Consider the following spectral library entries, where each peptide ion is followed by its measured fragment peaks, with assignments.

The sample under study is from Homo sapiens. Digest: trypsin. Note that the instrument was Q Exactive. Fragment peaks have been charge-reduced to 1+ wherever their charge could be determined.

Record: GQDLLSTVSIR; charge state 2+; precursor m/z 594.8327
[101.071, 40] "imm(Q)"
[102.055, 42]
[110.071, 20]
[115.086, 12]
[116.070, 13]
[120.073, 17]
[120.081, 282]
[127.086, 49]
[129.066, 101]
[129.102, 85]
[130.086, 49]
[136.075, 42]
[141.065, 52]
[143.118, 76]
[147.113, 74]
[152.034, 56]
[155.081, 80]
[158.092, 53] "a2"
[159.091, 37]
[159.112, 16] "int. VS-CO"
[169.060, 177] "b2-NH3"
[171.113, 65]
[173.128, 44] "int. LS-CO"
[175.118, 179] "y1"
[180.102, 15]
[183.148, 18]
[185.164, 17]
[186.087, 320] "b2"
[187.071, 20]
[187.107, 20] "int. VS"
[187.144, 20]
[197.128, 12]
[199.180, 40] "int. LL-CO"
[200.138, 15]
[201.123, 108] "int. LS"
[212.102, 14]
[215.139, 117]
[217.097, 15]
[218.149, 42]
[227.066, 19]
[227.175, 17] "int. LL"
[228.134, 44]
[229.118, 59] "int. DL"
[230.076, 12]
[243.133, 117]
[244.091, 41] "int. QD"
[263.139, 42]
[282.144, 17]
[284.086, 218] "b3-NH3"
[288.203, 20] "y2"
[300.155, 171]
[301.113, 418] "b3"
[303.211, 17]
[313.222, 14]
[329.144, 34]
[357.176, 42] "int. QDL"
[358.208, 43] "y3-NH3"
[369.175, 94]
[375.235, 78] "y3"
[385.243, 20]
[386.202, 62] "a4"
[389.198, 21]
[397.173, 48] "b4-NH3"
[414.197, 66] "b4"
[468.222, 18]
[474.305, 78] "y4"
[482.260, 63]
[499.284, 18]
[503.291, 13]
[575.350, 126] "y5"
[583.282, 12]
[602.358, 16]
[626.352, 15]
[645.368, 16]
[647.390, 17]
[649.297, 34]
[662.380, 1000] "y6"
[680.337, 48]
[724.356, 31]
[733.400, 12]
[757.458, 22] "y7-H2O"
[759.382, 17]
[760.470, 37]
[775.322, 21]
[775.466, 725] "y7"
[777.390, 350]
[792.428, 54]
[793.442, 21]
[833.488, 70]
[849.415, 40]
[851.377, 13]
[888.546, 266] "y8"
[890.502, 112]
[920.488, 39]
[942.508, 14]
[943.508, 14]
[947.497, 22]
[985.556, 16] "y9-H2O"
[1003.576, 567] "y9"
[1076.571, 13]
Chance of being right: 99%

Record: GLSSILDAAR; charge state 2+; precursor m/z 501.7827
[101.071, 21]
[102.055, 34]
[110.071, 22]
[112.087, 19] "imm(R-NH3)"
[116.070, 15]
[120.081, 197]
[127.049, 20]
[129.065, 28]
[129.102, 197]
[130.049, 15]
[130.086, 33]
[136.075, 68]
[143.117, 1000] "a2"
[147.075, 26] "int. SS-CO"
[147.112, 86]
[155.117, 16]
[156.077, 36]
[157.060, 27] "int. SS-H2O"
[157.132, 31]
[158.092, 73] "y1-NH3"
[159.090, 21]
[165.013, 17]
[169.096, 17]
[171.112, 396] "b2"
[173.128, 67] "int. LS-CO"
[175.071, 37] "int. SS"
[175.118, 245] "y1"
[185.128, 24]
[185.164, 36]
[199.179, 31] "int. IL-CO"
[201.122, 102] "int. LS"
[213.123, 17]
[219.149, 17]
[223.108, 19]
[224.138, 18]
[227.173, 19] "int. IL"
[229.128, 18] "y2-NH3"
[231.060, 67]
[233.164, 86]
[239.174, 33]
[240.133, 107] "b3-H2O"
[246.154, 31] "y2"
[257.160, 21]
[258.143, 72] "b3"
[270.143, 101]
[274.186, 238]
[282.145, 24]
[288.202, 32]
[300.161, 24]
[309.154, 142]
[317.191, 547] "y3"
[327.167, 128] "b4-H2O"
[333.084, 33]
[345.167, 14]
[389.212, 14]
[415.188, 25] "y4-NH3"
[430.265, 17]
[432.218, 370] "y4"
[452.251, 27]
[456.259, 17]
[472.272, 22]
[488.278, 17]
[545.302, 941] "y5"
[551.320, 28]
[587.349, 106]
[658.386, 506] "y6"
[743.321, 31]
[745.417, 447] "y7"
[749.249, 18]
[776.369, 19]
[796.425, 18]
[797.433, 21]
[814.433, 24] "y8-H2O"
[832.448, 946] "y8"
[890.400, 25]
Chance of being right: 99%

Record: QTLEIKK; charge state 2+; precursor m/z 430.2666
[101.071, 80] "a1"
[101.107, 34] "imm(K)"
[102.055, 53] "imm(E)"
[129.065, 12]
[129.102, 1000] "y1-H2O"
[130.086, 279] "y1-NH3"
[131.081, 12]
[136.076, 30]
[139.086, 12]
[140.070, 132]
[147.112, 359] "y1"
[157.097, 10]
[159.076, 13]
[167.081, 32]
[169.134, 13]
[175.119, 49]
[184.108, 94]
[185.091, 101]
[186.123, 28]
[187.144, 54] "int. TL-CO"
[194.092, 39]
[197.128, 12] "int. TL-H2O"
[199.180, 77]
[202.118, 29] "a2"
[204.134, 275]
[210.025, 34]
[212.102, 111] "b2-H2O"
[213.087, 37] "b2-NH3"
[215.138, 90] "int. TL"
[227.175, 33]
[228.133, 10]
[230.113, 21] "b2"
[240.133, 34]
[242.186, 99] "int. IK"
[243.133, 150] "int. LE"
[257.197, 53] "y2-H2O"
[275.171, 57]
[275.207, 218] "y2"
[280.165, 69]
[303.214, 13]
[307.175, 32]
[308.159, 91]
[317.218, 68]
[325.185, 42] "b3-H2O"
[326.168, 66] "b3-NH3"
[344.181, 37] "int. TLE"
[357.216, 14] "b6++"
[366.236, 26] "y6++"
[371.226, 20] "int. EIK"
[388.292, 151] "y3"
[401.287, 28]
[412.256, 37]
[412.751, 53]
[413.244, 29]
[420.752, 12]
[421.259, 184] "p-H2O++"
[426.232, 26]
[454.227, 321] "b4-H2O"
[472.242, 26] "b4"
[499.323, 100] "y4-H2O"
[502.322, 12]
[517.333, 182] "y4"
[530.329, 32]
[539.318, 40]
[567.312, 102] "b5-H2O"
[584.339, 13]
[601.367, 157]
[630.418, 211] "y5"
[695.405, 79] "b6-H2O"
[700.283, 10]
[704.393, 11]
[713.417, 30] "b6"
[714.407, 28]
[731.465, 56] "y6"
[757.303, 39]
[842.501, 263]
Chance of being right: 99%

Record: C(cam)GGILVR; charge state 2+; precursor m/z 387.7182
[100.022, 15]
[101.006, 51]
[102.001, 120]
[110.071, 13]
[112.087, 15] "imm(R-NH3)"
[115.032, 20]
[115.086, 14]
[116.016, 95]
[116.071, 24]
[120.081, 19]
[127.050, 186]
[129.102, 15]
[130.097, 14]
[133.043, 422] "a1"
[136.974, 74]
[142.097, 28]
[143.117, 96] "int. GI-CO"
[144.011, 115]
[145.042, 75]
[147.112, 14]
[154.984, 63]
[157.108, 13] "y1-H2O"
[158.092, 46] "y1-NH3"
[171.112, 24] "int. GI"
[172.053, 32]
[172.995, 15]
[173.037, 98]
[173.128, 21]
[175.118, 411] "y1"
[183.022, 22]
[184.071, 16]
[185.164, 67] "int. LV-CO"
[190.064, 113] "a2"
[199.180, 14] "int. IL-CO"
[200.047, 17] "b2-H2O"
[200.139, 18]
[201.032, 131]
[213.159, 50] "int. LV"
[214.987, 143]
[218.058, 142] "b2"
[227.174, 14] "int. IL"
[228.133, 73] "int. GGI"
[230.058, 29]
[230.960, 17]
[232.997, 18]
[248.970, 114]
[257.159, 91] "y2-NH3"
[258.053, 58]
[266.981, 60]
[274.186, 212] "y2"
[275.079, 273] "b3"
[284.195, 54] "int. GIL"
[308.974, 40]
[341.218, 56] "int. GGIL"
[342.158, 12]
[343.142, 71]
[352.234, 25]
[360.169, 62]
[370.152, 17] "b4-H2O"
[370.243, 74] "y3-NH3"
[371.136, 24]
[440.284, 17]
[483.238, 11] "b5-H2O"
[500.354, 174] "y4"
[557.375, 639] "y5"
[597.369, 26] "y6-NH3"
[614.396, 1000] "y6"
[756.414, 156]
Chance of being right: 99%

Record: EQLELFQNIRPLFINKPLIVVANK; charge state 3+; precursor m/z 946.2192
[102.056, 304] "a1"
[110.072, 85]
[120.081, 429] "imm(F)"
[129.066, 766]
[129.103, 605] "y1-H2O"
[130.087, 100] "y1-NH3"
[136.076, 101]
[147.077, 322]
[147.113, 199] "y1"
[159.092, 69]
[169.132, 52]
[173.128, 55]
[183.150, 229] "int. PL-CO"
[195.075, 55]
[197.128, 60]
[211.144, 389] "int. PL"
[212.104, 192]
[215.140, 172] "int. LE-CO"
[223.072, 77]
[226.119, 236]
[228.136, 56] "int. NI"
[233.167, 54]
[240.099, 923] "b2-H2O"
[241.082, 272] "b2-NH3"
[243.113, 73]
[243.133, 475] "int. LE"
[258.109, 1000] "b2"
[261.157, 313] "y2"
[295.280, 52]
[308.161, 77]
[324.228, 393] "int. PLI"
[325.187, 353]
[332.195, 389] "y3"
[353.183, 820] "b3-H2O"
[354.170, 61] "b3-NH3"
[356.222, 186]
[371.194, 273] "b3"
[379.178, 64]
[395.302, 68]
[399.189, 64]
[423.298, 243] "int. PLIV"
[431.261, 303] "y4"
[465.197, 114]
[482.225, 316] "b4-H2O"
[500.237, 255] "b4"
[520.239, 54]
[522.363, 116] "int. PLIVV"
[530.330, 317] "y5"
[643.415, 80] "y6"
[659.362, 71]
[853.551, 915] "y8"
[861.544, 78] "y15++"
[869.511, 65]
[870.497, 63]
[967.086, 72]
[982.591, 100]
[1031.111, 76]
[1039.630, 235]
[1095.685, 70] "y10"
[1112.655, 268] "y19++"
[1114.154, 87]
[1129.644, 105]
[1160.701, 104] "y20-NH3++"
[1169.204, 496] "y20++"
[1224.730, 65] "y21-H2O++"
[1225.706, 69]
[1233.724, 491] "y21++"
[1234.246, 315]
[1243.700, 78]
[1271.663, 65] "b10"
[1290.267, 554] "y22++"
[1291.756, 73]
[1371.773, 188]
[1484.871, 65]
[1485.863, 95]
[1614.929, 70]
[2224.340, 476] "y19"
[2443.295, 74]
[2508.212, 68]
Chance of being right: 99%